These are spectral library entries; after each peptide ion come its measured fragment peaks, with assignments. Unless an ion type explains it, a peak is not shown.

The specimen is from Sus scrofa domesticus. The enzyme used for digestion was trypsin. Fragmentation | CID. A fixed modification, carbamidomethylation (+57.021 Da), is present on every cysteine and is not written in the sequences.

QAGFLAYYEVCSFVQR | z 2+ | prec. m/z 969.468
86.096/999 (immonium L/I)
120.079/518 (immonium F)
136.076/187 (immonium Y)
175.118/453 (y1)
200.101/429 (b2)
276.135/211 (internal-AGF)
318.179/203 (internal-GFL)
387.160/500 (b4-NH3)
402.245/196 (y3)
404.193/216 (b4)
500.247/463 (b5-NH3)
517.274/241 (b5)
571.285/393 (b6-NH3)
588.315/304 (b6)
636.344/264 (y5)
751.368/242 (b7)
796.370/378 (y6)
895.440/408 (y7)
960.954/432 (parent-NH3^2)
1024.481/268 (y8)
1025.472/205 (b9-H2O)
1187.541/374 (y9)
1350.611/439 (y10)
1421.658/271 (y11)
1422.651/362 (y11+i)
Reliability: high, 99%